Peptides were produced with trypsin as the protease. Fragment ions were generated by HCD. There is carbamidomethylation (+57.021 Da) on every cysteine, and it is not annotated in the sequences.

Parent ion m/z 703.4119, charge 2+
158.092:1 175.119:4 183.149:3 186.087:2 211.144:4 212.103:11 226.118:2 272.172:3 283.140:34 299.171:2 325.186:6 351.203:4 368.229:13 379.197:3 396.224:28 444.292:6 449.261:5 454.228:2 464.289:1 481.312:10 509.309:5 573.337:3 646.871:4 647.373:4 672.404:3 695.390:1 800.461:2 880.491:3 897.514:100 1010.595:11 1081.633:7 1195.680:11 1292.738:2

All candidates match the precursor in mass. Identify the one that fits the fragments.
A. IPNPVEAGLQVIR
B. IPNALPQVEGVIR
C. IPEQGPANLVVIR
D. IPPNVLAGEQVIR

IPNALPQVEGVIR, candidate B.

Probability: 0.99
Assigned peaks:
mz,ion
175.119,y1
444.292,y4
573.337,y5
672.404,y6
800.461,y7
897.514,y8
449.261,y8 2+
1010.595,y9
1081.633,y10
1195.680,y11
1292.738,y12
646.871,y12 2+
211.144,b2
325.186,b3
396.224,b4
509.309,b5
158.092,y1-NH3
880.491,y8-NH3
379.197,b4-NH3
183.149,a2
368.229,a4
481.312,a5
186.087,internal NA
212.103,internal PN
226.118,internal PQ
283.140,internal PNA
299.171,internal NAL
454.228,internal PQVE
647.373,y12 2+ 13C